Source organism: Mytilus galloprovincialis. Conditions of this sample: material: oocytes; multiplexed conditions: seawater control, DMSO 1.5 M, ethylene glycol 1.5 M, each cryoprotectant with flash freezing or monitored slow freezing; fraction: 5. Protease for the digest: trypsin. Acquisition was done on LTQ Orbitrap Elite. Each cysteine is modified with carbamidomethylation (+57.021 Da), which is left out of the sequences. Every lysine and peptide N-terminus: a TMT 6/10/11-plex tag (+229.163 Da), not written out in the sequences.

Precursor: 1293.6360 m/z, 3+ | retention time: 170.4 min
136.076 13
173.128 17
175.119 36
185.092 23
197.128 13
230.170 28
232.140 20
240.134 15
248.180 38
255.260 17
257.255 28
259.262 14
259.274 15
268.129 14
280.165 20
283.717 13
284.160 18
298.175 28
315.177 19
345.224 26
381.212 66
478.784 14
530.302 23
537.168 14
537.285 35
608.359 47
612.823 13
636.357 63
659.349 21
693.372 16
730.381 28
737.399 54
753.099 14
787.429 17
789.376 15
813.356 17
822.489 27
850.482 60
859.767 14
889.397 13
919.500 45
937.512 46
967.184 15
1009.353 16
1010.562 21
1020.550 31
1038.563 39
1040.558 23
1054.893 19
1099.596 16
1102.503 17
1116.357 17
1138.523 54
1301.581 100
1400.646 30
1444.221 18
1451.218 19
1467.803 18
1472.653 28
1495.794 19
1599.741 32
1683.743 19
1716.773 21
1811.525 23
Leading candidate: YSGVTLSTPSLTVLNTDADDQAVYTCFAENAIGR, 90%
Mods: only the fixed ones
Elemental formula: C165[13C]4H265N42[15N]O59S
Precursor error: -0.5 ppm
Matched intensity: 57%
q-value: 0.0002
Observed mass: 3877.886 Da
Peak identities: 175.119 [y1]; 232.140 [y2]; 345.224 [y3]; 530.302 [y5]; 659.349 [y6]; 730.381 [y7]; 1138.523 [y10]; 1301.581 [y11]; 1400.646 [y12]; 1599.741 [y14]; 537.285 [b3]; 636.357 [b4]; 737.399 [b5]; 850.482 [b6]; 937.512 [b7]; 1038.563 [b8]; 919.500 [b7-H2O]; 1020.550 [b8-H2O]; 608.359 [a4]; 822.489 [a6]; 1010.562 [a8]; 185.092 [int(PS)]; 280.165 [int(PSL-H2O)]; 298.175 [int(PSL)]; 136.076 [immonium Y]; 230.170 [whole tag]